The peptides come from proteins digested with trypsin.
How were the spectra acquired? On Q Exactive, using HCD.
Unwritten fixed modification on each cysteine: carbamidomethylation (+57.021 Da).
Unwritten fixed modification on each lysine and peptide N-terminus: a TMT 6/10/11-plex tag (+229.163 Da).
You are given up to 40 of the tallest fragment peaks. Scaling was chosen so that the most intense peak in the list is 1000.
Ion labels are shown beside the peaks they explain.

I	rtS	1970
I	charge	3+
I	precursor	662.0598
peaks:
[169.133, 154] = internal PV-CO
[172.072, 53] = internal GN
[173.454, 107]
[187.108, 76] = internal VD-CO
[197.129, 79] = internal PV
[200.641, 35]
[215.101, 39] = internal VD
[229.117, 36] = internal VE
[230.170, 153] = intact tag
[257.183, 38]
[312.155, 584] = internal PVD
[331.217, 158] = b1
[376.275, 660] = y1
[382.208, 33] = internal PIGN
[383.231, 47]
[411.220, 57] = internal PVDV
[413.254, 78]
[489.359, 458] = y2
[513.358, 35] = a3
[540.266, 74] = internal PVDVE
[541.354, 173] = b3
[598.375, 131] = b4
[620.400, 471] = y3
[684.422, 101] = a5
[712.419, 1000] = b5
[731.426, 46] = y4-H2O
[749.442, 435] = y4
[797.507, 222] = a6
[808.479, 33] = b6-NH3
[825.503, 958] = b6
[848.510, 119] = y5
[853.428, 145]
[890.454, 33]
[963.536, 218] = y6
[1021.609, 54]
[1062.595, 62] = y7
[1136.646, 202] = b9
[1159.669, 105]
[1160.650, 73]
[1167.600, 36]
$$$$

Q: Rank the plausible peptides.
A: TPIGNLPVDVEMIK, probability 90%